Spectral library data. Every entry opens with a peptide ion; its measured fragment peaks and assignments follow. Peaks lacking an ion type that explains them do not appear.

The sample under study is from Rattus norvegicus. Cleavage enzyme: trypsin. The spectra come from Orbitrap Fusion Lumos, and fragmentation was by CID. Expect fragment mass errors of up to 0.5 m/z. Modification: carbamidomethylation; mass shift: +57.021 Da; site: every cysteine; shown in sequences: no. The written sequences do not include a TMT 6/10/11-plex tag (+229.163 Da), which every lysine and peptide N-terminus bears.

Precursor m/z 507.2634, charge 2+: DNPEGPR
175.2(6) (y1),
255.1(6) (y2-NH3),
272.2(7) (y2),
312.2(10) (y3-NH3),
329.2(78) (y3),
345.2(35) (b1),
431.3(3) (a2),
458.2(5) (y4),
459.2(23) (b2),
498.3(36) (prec-H2O 2+),
555.2(11) (y5),
652.2(7) (y6-NH3),
657.3(16) (a4),
669.3(41) (y6),
670.1(3) (y6 iso1),
685.3(100) (b4),
742.3(21) (b5),
839.4(5) (b6)
Match probability: 0.99

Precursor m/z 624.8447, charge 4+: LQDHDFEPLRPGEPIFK
362.4(18) (b4 2+),
367.3(9) (y4 2+),
376.3(14) (y1),
419.9(100) (b5 2+),
493.4(31) (b6 2+),
523.4(45) (y2),
524.4(10) (y2 iso1),
557.8(68) (b7 2+),
586.3(29) (b3),
587.4(6) (b3 iso1),
588.9(31) (b13 3+),
636.4(5) (y3),
637.9(10) (y14 3+),
643.6(5) (y9 2+),
659.0(20) (b15 3+),
691.9(99) (y10 2+),
723.4(8) (b4),
733.5(14) (y4),
734.4(7) (y4 iso1),
740.9(10) (b10 2+),
756.4(26) (y11 2+),
830.0(49) (y12 2+),
882.5(15) (b13 2+),
887.7(57) (y13 2+),
987.9(11) (b15 2+)
Match probability: 0.99

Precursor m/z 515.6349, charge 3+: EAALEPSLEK
309.8(5) (y3 2+),
372.3(5) (b5 2+),
376.3(18) (y1),
377.3(2) (y1 iso1),
392.8(17) (y5-H2O 2+),
401.8(100) (y5 2+),
420.8(4) (b6 2+),
455.3(11) (b7-H2O 2+),
464.4(5) (b7 2+),
466.3(2) (y6 2+),
487.3(3) (y2-H2O),
501.3(3) (b3),
505.3(36) (y2),
509.7(26) (prec-H2O 3+),
520.9(3) (b8 2+),
576.4(3) (b9-H2O 2+),
614.4(5) (b4),
615.4(1) (b4 iso1),
618.4(3) (y3),
743.4(66) (b5),
744.4(15) (b5 iso1),
802.5(4) (y5),
909.5(9) (b7-H2O),
910.5(3) (b7-H2O iso1),
927.5(3) (b7)
Match probability: 0.99